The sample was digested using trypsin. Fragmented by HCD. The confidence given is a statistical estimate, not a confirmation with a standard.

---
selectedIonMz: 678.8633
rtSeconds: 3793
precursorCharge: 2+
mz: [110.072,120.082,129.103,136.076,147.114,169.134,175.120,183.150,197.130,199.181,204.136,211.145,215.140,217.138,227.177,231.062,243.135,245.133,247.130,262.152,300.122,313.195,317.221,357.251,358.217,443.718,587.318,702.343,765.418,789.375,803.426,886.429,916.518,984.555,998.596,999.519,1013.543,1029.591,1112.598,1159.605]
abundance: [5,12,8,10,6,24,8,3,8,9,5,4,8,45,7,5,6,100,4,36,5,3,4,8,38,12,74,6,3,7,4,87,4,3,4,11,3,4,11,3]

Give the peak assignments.
175.120 (y1), 183.150 (int. LP-CO), 199.181 (int. LL-CO), 211.145 (int. LP), 217.138 (a2), 227.177 (int. LL), 245.133 (b2), 262.152 (y2), 300.122 (int. PSD), 358.217 (b3), 443.718 (y8++), 587.318 (y5), 702.343 (y6), 789.375 (y7), 886.429 (y8), 999.519 (y9), 1112.598 (y10)

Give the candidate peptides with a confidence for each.
LMLLPSDPLDSR
ID confidence: 99%

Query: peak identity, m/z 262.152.
m/z 262.152 is due to y2, that is, the last 2 residues (SR), charge 1+.

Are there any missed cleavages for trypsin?
The peptide contains none.

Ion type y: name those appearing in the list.
y1, y2, y5, y6, y7, y8, y9 and y10.

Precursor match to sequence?
With a calculated m/z of 678.8632, the error comes to +0.1 ppm.